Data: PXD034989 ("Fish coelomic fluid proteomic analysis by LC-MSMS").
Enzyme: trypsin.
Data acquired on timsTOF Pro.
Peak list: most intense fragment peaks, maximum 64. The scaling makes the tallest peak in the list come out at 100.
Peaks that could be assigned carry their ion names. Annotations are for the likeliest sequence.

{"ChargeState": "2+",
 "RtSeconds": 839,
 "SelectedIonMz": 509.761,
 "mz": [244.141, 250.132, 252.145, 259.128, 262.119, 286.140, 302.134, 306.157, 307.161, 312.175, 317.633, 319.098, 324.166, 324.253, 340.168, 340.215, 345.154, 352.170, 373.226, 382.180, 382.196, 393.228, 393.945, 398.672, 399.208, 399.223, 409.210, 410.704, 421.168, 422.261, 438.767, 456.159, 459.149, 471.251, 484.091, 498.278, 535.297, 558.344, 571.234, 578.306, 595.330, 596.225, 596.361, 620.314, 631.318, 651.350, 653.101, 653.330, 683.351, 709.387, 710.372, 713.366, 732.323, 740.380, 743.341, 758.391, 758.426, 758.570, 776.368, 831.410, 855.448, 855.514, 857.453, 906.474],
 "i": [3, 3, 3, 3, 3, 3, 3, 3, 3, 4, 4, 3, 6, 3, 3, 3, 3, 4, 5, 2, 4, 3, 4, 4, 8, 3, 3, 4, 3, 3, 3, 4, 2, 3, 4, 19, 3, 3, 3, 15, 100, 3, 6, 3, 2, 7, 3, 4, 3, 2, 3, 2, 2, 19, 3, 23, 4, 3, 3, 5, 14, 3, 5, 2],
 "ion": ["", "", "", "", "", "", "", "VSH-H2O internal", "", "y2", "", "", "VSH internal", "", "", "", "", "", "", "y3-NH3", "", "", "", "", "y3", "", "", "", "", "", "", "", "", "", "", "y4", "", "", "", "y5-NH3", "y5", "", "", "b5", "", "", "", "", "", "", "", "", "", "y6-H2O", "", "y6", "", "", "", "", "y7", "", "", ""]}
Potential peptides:
  YPYPVSHR [very strong]
Calculated mass: 1017.5032 Da | From protein: C3/C5 convertase (si:ch1073-280e3.1, A0A8C9ZQZ6) | Residues: 70-77 | Precursor neutral mass: 1017.507 Da | Stretches of unproven order: H7-R8